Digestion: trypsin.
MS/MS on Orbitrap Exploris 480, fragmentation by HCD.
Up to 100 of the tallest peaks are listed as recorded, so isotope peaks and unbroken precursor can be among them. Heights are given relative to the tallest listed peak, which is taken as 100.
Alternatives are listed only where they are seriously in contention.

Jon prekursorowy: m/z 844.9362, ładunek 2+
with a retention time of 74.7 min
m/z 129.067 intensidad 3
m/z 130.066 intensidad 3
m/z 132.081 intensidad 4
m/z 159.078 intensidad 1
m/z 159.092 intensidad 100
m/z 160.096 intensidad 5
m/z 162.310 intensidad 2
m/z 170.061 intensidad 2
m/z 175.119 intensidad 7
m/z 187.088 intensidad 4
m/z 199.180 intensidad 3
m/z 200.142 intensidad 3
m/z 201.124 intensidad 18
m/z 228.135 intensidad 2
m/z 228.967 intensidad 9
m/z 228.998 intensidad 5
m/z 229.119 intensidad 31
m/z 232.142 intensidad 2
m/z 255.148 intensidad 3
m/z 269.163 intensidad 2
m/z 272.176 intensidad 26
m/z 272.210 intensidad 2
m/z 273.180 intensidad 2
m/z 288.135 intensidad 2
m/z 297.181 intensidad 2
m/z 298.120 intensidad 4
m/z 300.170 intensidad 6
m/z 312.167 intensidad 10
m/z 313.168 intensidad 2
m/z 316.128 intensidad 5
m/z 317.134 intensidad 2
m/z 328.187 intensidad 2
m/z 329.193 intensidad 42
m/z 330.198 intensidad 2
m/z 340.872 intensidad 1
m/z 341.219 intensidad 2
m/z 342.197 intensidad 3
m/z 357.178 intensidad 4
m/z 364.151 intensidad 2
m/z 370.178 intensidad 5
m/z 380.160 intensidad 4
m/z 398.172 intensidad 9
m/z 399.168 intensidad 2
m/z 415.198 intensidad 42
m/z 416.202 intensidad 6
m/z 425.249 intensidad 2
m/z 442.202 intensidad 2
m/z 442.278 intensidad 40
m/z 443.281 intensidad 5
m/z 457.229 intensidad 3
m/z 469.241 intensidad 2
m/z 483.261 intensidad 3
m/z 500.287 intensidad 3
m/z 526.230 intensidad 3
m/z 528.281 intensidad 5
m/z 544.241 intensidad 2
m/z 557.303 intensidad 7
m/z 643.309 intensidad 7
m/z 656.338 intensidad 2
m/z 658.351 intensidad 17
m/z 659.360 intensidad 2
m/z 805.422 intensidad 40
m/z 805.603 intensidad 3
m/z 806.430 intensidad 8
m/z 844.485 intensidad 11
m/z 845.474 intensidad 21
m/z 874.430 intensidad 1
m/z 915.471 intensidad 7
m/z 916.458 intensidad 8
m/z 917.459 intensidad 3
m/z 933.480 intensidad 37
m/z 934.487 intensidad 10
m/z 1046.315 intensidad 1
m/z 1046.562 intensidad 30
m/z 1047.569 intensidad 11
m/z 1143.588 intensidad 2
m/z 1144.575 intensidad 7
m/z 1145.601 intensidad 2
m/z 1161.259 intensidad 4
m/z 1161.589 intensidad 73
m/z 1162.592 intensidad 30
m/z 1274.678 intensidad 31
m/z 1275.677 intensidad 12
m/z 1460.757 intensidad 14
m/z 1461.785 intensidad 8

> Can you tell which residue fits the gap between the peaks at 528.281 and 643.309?
The gap is 115.028, which matches aspartate (D), residue mass 115.027.

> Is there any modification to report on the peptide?
No modifications to list.

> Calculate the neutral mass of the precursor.
First m/z − 1.00728, then × 2: 1687.858 Da.

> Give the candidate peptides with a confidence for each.
VEWIDLQFTDLPGR [99%]

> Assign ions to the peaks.
159.092 = imm(W); 1161.589 = y10; 329.193 = y3; 415.198 = b3; 805.422 = y7; 442.278 = y4; 933.480 = y8; 1274.678 = y11; 229.119 = b2; 1162.592 = y10 iso1; 1046.562 = y9; 272.176 = int. WI-CO; 201.124 = a2; 658.351 = y6; 1460.757 = y12; 1275.677 = y11 iso1; 1047.569 = y9 iso1; 934.487 = y8 iso1; 312.167 = y3-NH3; 806.430 = y7 iso1; 916.458 = y8-NH3; 557.303 = y5; 175.119 = y1; 915.471 = y8-H2O; 643.309 = b5; 300.170 = int. WI; 416.202 = b3 iso1; 443.281 = y4 iso1; 160.096 = imm(W) iso1; 316.128 = int. EW; 528.281 = b4; 357.178 = int. DLQ; 298.120 = int. EW-H2O; 500.287 = a4; 917.459 = y8-NH3 iso1; 330.198 = y3 iso1; 288.135 = int. EW-CO; 1143.588 = y10-H2O; 659.360 = y6 iso1; 232.142 = y2; 425.249 = y4-NH3; 364.151 = int. FTD; 273.180 = int. WI-CO iso1; 544.241 = int. EWID; 313.168 = y3-NH3 iso1; 317.134 = int. EW iso1

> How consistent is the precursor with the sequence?
The calculated m/z equals 844.9358; accordingly, the error equals +0.5 ppm.